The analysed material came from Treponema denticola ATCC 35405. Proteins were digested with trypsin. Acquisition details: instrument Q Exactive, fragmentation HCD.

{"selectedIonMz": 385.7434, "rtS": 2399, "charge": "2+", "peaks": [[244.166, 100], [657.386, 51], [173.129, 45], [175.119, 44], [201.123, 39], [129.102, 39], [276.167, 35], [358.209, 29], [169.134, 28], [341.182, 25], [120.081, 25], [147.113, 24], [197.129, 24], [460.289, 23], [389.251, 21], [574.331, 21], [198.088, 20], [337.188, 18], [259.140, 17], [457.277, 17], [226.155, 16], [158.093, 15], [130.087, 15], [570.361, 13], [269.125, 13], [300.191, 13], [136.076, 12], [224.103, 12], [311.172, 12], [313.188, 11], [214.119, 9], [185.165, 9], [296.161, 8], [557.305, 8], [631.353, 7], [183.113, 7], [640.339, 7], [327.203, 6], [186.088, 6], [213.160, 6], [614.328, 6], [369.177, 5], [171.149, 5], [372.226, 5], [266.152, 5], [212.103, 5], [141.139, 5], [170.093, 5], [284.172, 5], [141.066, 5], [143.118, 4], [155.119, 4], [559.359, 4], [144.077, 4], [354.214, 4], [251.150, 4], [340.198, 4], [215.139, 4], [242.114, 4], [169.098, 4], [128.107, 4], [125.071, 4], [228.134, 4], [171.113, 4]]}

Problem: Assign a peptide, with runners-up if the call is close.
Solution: ISLVNPK
How sure: 99%
Next best: none

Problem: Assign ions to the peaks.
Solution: 244.17 y_2 | 173.13 a_2 | 201.12 b_2 | 129.10 y_1-H2O | 358.21 y_3 | 341.18 y_3-NH3 | 147.11 y_1 | 457.28 y_4 | 226.16 y_2-H2O | 130.09 y_1-NH3 | 570.36 y_5 | 300.19 int(SLV) | 311.17 int(VNP) | 183.11 b_2-H2O | 327.20 int(LVN) | 340.20 y_3-H2O

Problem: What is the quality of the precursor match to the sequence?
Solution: The calculated m/z is 385.7422, so the error is +3.2 ppm.

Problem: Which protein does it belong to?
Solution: Capsule assembly Wzi family protein (TDE_1234, Q73NC1), residues 452 to 458.

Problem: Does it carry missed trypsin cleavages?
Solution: There are none.